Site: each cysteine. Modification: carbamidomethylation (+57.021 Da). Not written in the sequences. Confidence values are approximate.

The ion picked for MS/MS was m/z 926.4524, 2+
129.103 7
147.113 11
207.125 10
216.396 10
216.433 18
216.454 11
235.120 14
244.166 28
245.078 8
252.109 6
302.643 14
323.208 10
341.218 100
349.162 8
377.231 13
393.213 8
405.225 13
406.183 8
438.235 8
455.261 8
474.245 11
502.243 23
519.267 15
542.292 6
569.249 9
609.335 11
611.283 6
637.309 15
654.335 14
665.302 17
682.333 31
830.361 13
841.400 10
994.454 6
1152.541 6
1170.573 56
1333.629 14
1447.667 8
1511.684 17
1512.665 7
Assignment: IGPHNYPSGASASASNPPK
How sure: secure, 99%
Modifications: none
Chemical formula: C80H122N24O27
Precursor mass error: -0.5 ppm
Backbone bonds with an ion: 10 of 18
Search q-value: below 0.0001
Protein's organism: Echinococcus multilocularis
Residues the ladder does not order: I1-G2, P3-H4, P7-A12, S13-A14
Fragment matches:
| m/z | ion |
|---|---|
| 147.113 | y1 |
| 244.166 | y2 |
| 341.218 | y3 |
| 455.261 | y4 |
| 542.292 | y5 |
| 1170.573 | y13 |
| 1333.629 | y14 |
| 1447.667 | y15 |
| 841.400 | y17++ |
| 405.225 | b4 |
| 519.267 | b5 |
| 682.333 | b6 |
| 1152.541 | b12 |
| 1511.684 | b16 |
| 129.103 | y1-H2O |
| 323.208 | y3-H2O |
| 438.235 | y4-NH3 |
| 502.243 | b5-NH3 |
| 665.302 | b6-NH3 |
| 611.283 | b13-H2O++ |
| 377.231 | a4 |
| 654.335 | a6 |
| 207.125 | internal-PH-CO |
| 235.120 | internal-PH |
| 252.109 | internal-HN |
| 349.162 | internal-PHN |
| 406.183 | internal-GPHN |

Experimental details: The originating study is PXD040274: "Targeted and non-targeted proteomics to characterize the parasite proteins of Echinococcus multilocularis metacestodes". This one is from Echinococcus multilocularis. Experimental condition: material: metacestode vesicle tissue; method: nanoLC C18, Q Exactive, data-dependent label-free. Digested with trypsin. The data were collected using HCD fragmentation.